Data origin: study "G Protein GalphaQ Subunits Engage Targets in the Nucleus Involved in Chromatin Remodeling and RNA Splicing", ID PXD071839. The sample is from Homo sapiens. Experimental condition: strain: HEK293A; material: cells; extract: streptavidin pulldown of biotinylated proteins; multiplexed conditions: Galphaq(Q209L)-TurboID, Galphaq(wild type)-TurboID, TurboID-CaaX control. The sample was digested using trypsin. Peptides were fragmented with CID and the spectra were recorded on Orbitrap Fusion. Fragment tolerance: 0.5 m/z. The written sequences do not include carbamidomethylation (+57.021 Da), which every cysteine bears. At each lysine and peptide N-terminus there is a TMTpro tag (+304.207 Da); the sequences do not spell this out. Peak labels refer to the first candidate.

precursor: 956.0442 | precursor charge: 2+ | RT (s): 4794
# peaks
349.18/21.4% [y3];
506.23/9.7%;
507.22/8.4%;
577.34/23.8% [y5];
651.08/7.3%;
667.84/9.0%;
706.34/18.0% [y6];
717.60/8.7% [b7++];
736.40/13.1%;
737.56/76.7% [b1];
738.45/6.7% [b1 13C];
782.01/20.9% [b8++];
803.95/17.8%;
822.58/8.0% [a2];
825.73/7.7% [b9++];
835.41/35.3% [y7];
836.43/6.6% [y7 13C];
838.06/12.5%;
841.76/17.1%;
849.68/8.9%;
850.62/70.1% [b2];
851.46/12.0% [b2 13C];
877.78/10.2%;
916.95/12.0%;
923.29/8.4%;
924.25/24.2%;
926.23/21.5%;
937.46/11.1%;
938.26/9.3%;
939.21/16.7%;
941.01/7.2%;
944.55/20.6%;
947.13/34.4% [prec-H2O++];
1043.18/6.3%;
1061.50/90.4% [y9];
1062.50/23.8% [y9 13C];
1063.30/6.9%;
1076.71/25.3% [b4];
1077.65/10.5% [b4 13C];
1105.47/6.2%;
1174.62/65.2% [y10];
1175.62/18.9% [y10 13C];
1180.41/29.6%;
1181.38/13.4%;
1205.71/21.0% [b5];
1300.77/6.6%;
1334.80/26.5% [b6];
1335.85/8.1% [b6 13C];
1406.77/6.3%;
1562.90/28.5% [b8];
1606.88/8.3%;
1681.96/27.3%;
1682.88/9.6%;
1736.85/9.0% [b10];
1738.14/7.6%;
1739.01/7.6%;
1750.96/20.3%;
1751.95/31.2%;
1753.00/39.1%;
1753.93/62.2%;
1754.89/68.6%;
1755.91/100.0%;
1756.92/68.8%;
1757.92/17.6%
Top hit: KLPEEEVESSR [firm, 99%]
Mods: only the fixed ones; Chemical formula: C70[13C]14H141N17[15N]4O28; Calculated monoisotopic mass: 1910.0606 Da; Intensity explained: 46%; Backbone bonds with an ion: 9 of 10; Neutral mass: 1910.074 Da